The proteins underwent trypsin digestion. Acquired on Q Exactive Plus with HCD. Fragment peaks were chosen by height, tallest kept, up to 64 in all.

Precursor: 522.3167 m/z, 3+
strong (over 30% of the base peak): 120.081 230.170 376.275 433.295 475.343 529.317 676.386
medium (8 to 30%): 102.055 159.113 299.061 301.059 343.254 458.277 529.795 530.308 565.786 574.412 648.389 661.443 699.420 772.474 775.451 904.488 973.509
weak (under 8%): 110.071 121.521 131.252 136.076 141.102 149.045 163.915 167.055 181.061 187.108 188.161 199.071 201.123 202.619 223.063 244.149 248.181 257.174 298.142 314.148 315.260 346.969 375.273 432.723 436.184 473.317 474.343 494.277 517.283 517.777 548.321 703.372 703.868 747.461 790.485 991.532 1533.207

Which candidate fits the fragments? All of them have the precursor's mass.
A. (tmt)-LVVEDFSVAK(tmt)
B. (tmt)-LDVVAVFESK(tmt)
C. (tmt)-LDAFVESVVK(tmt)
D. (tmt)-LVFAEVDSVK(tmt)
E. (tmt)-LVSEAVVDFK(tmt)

Candidate C. Matched b and y fragment ions: 2 for A, 3 for B, 12 for C, 3 for D and 2 for E.

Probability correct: 0.99
Assignments: 376.28 y1+ | 475.34 y2+ | 574.41 y3+ | 661.44 y4+ | 790.49 y5+ | 343.25 b1+ | 458.28 b2+ | 529.32 b3+ | 676.39 b4+ | 775.45 b5+ | 904.49 b6+ | 991.53 b7+ | 772.47 y5-H2O+ | 973.51 b7-H2O+ | 315.26 a1+ | 648.39 a4+ | 747.46 a5+ | 159.11 int. SV-CO | 187.11 int. SV | 102.06 E immonium | 120.08 F immonium | 230.17 tag ion